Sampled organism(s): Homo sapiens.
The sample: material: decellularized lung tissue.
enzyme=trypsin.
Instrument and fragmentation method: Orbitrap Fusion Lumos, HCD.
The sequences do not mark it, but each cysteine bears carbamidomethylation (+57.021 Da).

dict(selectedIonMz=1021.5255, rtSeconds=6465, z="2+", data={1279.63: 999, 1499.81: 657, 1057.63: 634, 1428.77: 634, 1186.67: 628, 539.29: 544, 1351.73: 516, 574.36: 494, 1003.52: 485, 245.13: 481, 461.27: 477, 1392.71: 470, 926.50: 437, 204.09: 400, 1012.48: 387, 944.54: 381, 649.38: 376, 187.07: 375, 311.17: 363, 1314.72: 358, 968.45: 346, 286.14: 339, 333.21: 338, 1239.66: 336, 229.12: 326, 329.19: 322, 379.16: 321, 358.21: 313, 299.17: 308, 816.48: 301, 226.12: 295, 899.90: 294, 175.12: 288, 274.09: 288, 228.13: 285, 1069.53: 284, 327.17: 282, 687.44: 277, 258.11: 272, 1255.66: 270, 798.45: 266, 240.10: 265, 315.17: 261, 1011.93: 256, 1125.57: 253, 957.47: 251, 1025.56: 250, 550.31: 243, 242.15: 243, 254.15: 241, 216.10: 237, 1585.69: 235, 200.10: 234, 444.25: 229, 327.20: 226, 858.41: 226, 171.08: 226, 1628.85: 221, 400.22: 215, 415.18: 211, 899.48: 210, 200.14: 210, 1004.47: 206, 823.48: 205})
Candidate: GQ(deam)VEQANQELQELIQSVK
ID confidence: near certain
Alternatives: none close
Modified residues: deamidation on Q2
Monoisotopic mass: 2041.0328 Da
Precursor error: +1.8 ppm
Share of listed intensity explained: 30%
Bond coverage: 14 of 17
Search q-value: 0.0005
Taxon: Homo sapiens
Measured neutral mass: 2041.036 Da
Annotated peaks: 333.21 is y3, 461.27 is y4, 574.36 is y5, 687.44 is y6, 816.48 is y7, 944.54 is y8, 1057.63 is y9, 1186.67 is y10, 1314.72 is y11, 1428.77 is y12, 1499.81 is y13, 187.07 is b2, 286.14 is b3, 415.18 is b4, 444.25 is y4-NH3, 315.17 is internal QSV